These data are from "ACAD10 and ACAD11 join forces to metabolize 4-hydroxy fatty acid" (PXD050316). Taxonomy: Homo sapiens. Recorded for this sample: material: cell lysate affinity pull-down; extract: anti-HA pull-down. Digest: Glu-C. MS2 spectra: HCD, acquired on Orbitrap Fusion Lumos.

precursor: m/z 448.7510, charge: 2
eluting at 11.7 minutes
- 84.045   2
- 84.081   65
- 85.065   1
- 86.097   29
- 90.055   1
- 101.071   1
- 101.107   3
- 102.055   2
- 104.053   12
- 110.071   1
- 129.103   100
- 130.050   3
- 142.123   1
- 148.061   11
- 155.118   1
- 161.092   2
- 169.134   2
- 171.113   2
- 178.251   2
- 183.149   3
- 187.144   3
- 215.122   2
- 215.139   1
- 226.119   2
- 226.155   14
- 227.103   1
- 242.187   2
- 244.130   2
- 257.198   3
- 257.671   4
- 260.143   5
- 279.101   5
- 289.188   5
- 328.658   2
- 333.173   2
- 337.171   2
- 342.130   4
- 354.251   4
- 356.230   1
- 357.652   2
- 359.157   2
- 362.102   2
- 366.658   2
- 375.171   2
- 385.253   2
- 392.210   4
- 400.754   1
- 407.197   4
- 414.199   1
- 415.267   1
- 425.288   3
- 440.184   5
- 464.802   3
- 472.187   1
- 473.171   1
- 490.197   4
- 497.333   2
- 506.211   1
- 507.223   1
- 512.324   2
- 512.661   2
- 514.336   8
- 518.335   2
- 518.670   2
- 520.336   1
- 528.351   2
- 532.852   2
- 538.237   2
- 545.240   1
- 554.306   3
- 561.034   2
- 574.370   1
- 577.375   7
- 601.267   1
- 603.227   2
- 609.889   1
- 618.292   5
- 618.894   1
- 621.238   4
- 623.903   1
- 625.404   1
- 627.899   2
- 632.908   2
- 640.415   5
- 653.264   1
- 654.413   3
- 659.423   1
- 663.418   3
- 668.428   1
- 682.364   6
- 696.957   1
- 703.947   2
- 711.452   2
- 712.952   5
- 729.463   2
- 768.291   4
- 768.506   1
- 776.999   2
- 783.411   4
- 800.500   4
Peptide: LTQLRHE
Est. probability: 0.90
Not ruled out: n/a
Modifications: none | Calculated monoisotopic mass: 895.4876 Da | Protein: Keratin, type I cytoskeletal 23 (KRT23, Q9C075) | Protein positions: 340-346 | Taxon: Homo sapiens | Measured neutral mass: 895.487 Da
What each peak is: [(84.045, "imm(E-H2O)"), (86.097, "imm(L/I)"), (101.071, "imm(Q)"), (102.055, "imm(E)"), (110.071, "imm(H)"), (130.050, "y1-H2O"), (148.061, "y1"), (187.144, "a2"), (215.139, "b2"), (333.173, "y5-NH3^2+"), (392.210, "y6^2+"), (554.306, "y4"), (682.364, "y5"), (783.411, "y6")]